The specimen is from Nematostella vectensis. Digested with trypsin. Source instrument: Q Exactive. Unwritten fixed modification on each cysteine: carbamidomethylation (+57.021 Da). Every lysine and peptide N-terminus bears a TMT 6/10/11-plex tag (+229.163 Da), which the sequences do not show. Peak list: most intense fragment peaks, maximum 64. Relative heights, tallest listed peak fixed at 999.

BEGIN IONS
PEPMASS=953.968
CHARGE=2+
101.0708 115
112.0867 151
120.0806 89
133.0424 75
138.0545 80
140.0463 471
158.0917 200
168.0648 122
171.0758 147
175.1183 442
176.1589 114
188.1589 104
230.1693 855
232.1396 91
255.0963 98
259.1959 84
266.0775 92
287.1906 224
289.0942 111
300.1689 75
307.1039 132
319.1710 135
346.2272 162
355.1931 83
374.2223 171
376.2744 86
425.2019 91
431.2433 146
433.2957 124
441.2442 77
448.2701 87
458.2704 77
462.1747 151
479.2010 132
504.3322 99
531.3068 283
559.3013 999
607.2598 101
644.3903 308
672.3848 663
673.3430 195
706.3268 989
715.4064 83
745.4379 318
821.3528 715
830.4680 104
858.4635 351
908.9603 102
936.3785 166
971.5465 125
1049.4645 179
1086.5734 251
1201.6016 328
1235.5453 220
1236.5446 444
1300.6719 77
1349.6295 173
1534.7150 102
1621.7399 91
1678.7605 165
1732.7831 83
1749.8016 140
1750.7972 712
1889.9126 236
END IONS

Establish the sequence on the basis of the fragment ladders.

The precursor is at m/z 953.968, its charge is 2+, and its neutral mass is 1905.921 Da.

Reading the y ions from the C-terminus, with water plus a proton (19.018) as the start:
y1 175.1183: +156.1005 = R
y2 232.1396: +57.0213 = G
y3 319.1710: +87.0314 = S
y4 479.2010: +160.0300 = C(+57.02)
y5 607.2598: +128.0588 = Q
y6 706.3268: +99.0670 = V
y7 821.3528: +115.0260 = D
y8 936.3785: +115.0257 = D
y9 1049.4645: +113.0860 = L/I
y10 1235.5453: +186.0808 = W
Whole peptide (MH+) minus the last y ion: 671.38 = a gap that this step does not resolve

b ions in order from the N-terminus, measured from a proton (1.007):
b1 287.1906: +286.1833 = G with the terminal +229.16
b2 374.2223: +87.0317 = S
b3 431.2433: +57.0210 = G
b4 559.3013: +128.0580 = Q
b5 672.3848: +113.0835 = L/I
b6 858.4635: +186.0787 = W
b7 971.5465: +113.0830 = L/I
b8 1086.5734: +115.0269 = D
b9 1201.6016: +115.0282 = D
b10 1300.6719: +99.0703 = V

Calculated mass 1905.921 Da; matched peptide GSGQIWLDDVQCSGR. Caveat: nothing in these steps tells L from I.

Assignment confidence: 0.99
Peak labels: 101.0708: Imm-Q, 112.0867: Imm-R-NH3, 133.0424: Imm-C(cam), 158.0917: y1-NH3, 175.1183: y1, 230.1693: intact tag, 232.1396: y2, 259.1959: a1, 287.1906: b1, 289.0942: int(QC), 300.1689: int(IW), 319.1710: y3, 346.2272: a2, 374.2223: b2, 431.2433: b3, 462.1747: y4-NH3, 479.2010: y4, 531.3068: a4, 559.3013: b4, 607.2598: y5, 644.3903: a5, 672.3848: b5, 706.3268: y6, 821.3528: y7, 830.4680: a6, 858.4635: b6, 936.3785: y8, 971.5465: b7, 1049.4645: y9, 1086.5734: b8, 1201.6016: b9, 1235.5453: y10, 1300.6719: b10